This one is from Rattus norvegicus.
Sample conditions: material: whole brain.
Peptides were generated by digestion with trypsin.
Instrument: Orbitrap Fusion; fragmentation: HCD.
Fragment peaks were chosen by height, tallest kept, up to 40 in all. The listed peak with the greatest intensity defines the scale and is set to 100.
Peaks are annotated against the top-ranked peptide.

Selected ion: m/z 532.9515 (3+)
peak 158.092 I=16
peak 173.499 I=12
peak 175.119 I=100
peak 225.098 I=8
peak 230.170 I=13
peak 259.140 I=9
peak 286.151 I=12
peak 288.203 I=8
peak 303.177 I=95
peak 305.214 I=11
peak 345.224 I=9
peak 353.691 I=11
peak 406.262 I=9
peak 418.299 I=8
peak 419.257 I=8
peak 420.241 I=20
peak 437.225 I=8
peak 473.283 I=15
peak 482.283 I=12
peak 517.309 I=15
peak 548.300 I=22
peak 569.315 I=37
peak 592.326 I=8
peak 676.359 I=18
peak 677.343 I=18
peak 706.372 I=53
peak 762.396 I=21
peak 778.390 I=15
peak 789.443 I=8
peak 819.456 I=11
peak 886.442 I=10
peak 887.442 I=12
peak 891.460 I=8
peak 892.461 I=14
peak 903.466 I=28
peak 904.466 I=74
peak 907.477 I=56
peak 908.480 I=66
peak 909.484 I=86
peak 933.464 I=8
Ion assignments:
m/z 175.119: y1
m/z 288.203: y2
m/z 345.224: y3
m/z 482.283: y4
m/z 569.315: y5
m/z 706.372: y6
m/z 353.691: y6 2+
m/z 819.456: y7
m/z 420.241: b1
m/z 548.300: b2
m/z 677.343: b3
m/z 778.390: b4
m/z 158.092: y1-NH3
m/z 305.214: cleaved tag
Best match: (tmtpro)-DQETLHSHGIR (prob. 0.99)
Theoretical neutral mass: 1595.8341 Da | Matched intensity: 35% | Bonds covered: 10 of 10